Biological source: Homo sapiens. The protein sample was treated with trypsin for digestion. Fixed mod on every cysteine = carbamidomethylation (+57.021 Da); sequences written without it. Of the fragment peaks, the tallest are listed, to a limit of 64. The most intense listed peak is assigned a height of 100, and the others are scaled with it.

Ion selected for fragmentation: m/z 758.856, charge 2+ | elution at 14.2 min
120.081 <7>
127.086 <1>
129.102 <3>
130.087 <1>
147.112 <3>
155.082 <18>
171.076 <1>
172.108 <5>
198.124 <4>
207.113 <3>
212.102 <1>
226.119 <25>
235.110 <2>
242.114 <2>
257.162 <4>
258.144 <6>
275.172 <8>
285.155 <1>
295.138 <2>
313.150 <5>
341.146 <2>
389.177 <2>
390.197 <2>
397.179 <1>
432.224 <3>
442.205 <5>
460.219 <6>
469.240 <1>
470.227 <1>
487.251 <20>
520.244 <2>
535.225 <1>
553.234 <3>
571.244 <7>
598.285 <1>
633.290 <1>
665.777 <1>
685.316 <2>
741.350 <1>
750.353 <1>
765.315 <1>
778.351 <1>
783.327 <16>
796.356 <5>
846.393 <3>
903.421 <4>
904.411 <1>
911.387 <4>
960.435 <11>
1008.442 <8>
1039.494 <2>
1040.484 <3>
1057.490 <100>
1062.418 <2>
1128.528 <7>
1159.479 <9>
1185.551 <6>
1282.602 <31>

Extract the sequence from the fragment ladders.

In neutral form, the 2+ precursor at m/z 758.856 has a mass of 1515.697 Da.

With water plus a proton (19.018) as the starting point, the y ladder from the C-terminus reads:
y1 147.112: +128.094 = K
y2 275.172: +128.060 = Q
y3 390.197: +115.025 = maybe D
y4 487.251: +97.054 = P
y(n) 846.393: +359.142 = an unresolved gap
y(n) 903.421: +57.028 = G
y(n) 960.435: +57.014 = G
y(n) 1057.490: +97.055 = P
y(n) 1128.528: +71.038 = A
y(n) 1185.551: +57.023 = G
y(n) 1282.602: +97.051 = P
Delta (MH+ - last y): 234.10 = a gap that could be A + Y, or F + S, or H + P

In the b series, reading runs from the N-terminus and begins at a proton (1.007):
b2 235.110: +234.103 = a gap that could be A + Y, or F + S, or H + P
b4 389.177: +154.067 = a gap that could be G + P
b5 460.219: +71.042 = A

Putting the steps together: [234.103]PGAPGG[359.142]P[115.025]QK. This is not a full sequence.

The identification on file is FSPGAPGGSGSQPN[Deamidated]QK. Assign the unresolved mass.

The gap of 234.103 is FS, calculated 234.100.
The gap of 359.142 is SGSQ, calculated 359.144.
The gap of 115.025 is N[Deamidated], calculated 115.027.
Calculated mass 1515.695 Da; observed 1515.697 Da.

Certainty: 98%
Ions assigned: 120.081 [F immonium], 127.086 [internal-PG-CO], 129.102 [y1-H2O], 130.087 [y1-NH3], 147.112 [y1], 155.082 [internal-PG], 198.124 [internal-QP-CO], 207.113 [a2], 212.102 [internal-PGG], 226.119 [internal-QP], 235.110 [b2], 242.114 [internal-SPG], 257.162 [y2-H2O], 258.144 [y2-NH3], 275.172 [y2], 295.138 [internal-SQP-H2O], 313.150 [internal-SQP], 341.146 [internal-QPN[Deamidated]], 389.177 [b4], 390.197 [y3], 432.224 [a5], 442.205 [b5-H2O], 460.219 [b5], 469.240 [y4-H2O], 470.227 [y4-NH3], 487.251 [y4], 520.244 [y11-H2O++], 598.285 [y5-NH3], 633.290 [y14-NH3++], 685.316 [y15++], 741.350 [y7-H2O], 846.393 [y8], 903.421 [y9], 960.435 [y10], 1039.494 [y11-H2O], 1057.490 [y11], 1128.528 [y12], 1185.551 [y13], 1282.602 [y14]